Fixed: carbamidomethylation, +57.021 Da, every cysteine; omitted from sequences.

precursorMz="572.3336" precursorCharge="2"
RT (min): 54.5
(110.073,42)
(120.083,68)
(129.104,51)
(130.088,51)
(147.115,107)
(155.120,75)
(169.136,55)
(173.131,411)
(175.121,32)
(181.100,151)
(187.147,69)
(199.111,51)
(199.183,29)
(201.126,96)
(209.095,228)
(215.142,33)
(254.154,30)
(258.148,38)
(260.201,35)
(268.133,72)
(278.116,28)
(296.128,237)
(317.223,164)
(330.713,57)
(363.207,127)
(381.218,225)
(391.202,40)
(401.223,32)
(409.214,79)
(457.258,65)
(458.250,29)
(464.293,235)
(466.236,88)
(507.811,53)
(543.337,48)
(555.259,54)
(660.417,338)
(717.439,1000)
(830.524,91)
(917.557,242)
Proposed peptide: EPSLGPVFGLK (99%)
Monoisotopic mass: 1142.6336 Da
Precursor error: +16.7 ppm
Backbone bonds with an ion: 9 of 10
Protein's organism: Brochothrix thermosphacta
Neutral mass: 1142.653 Da
Stretches of unproven order: P6-V7
Fragment ions:
(110.073,42) unknown
(120.083,68) imm F
(129.104,51) y1-H2O
(130.088,51) y1-NH3
(147.115,107) y1
(155.120,75) unknown
(169.136,55) unknown
(173.131,411) int SL-CO
(175.121,32) unknown
(181.100,151) unknown
(187.147,69) unknown
(199.111,51) a2
(199.183,29) unknown
(201.126,96) int SL
(209.095,228) b2-H2O
(215.142,33) unknown
(254.154,30) int GPV
(258.148,38) int SLG
(260.201,35) y2
(268.133,72) unknown
(278.116,28) unknown
(296.128,237) b3-H2O
(317.223,164) y3
(330.713,57) y6++
(363.207,127) unknown
(381.218,225) unknown
(391.202,40) unknown
(401.223,32) int GPVF
(409.214,79) b4-H2O
(457.258,65) unknown
(458.250,29) unknown
(464.293,235) y4
(466.236,88) b5-H2O
(507.811,53) y10++
(543.337,48) unknown
(555.259,54) unknown
(660.417,338) y6
(717.439,1000) y7
(830.524,91) y8
(917.557,242) y9

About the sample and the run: Sample details: material: bacterial cells; medium: meat simulation medium; time: exponential growth phase. The proteins were cleaved with trypsin. MS instrument: Q Exactive HF-X | fragmentation: HCD.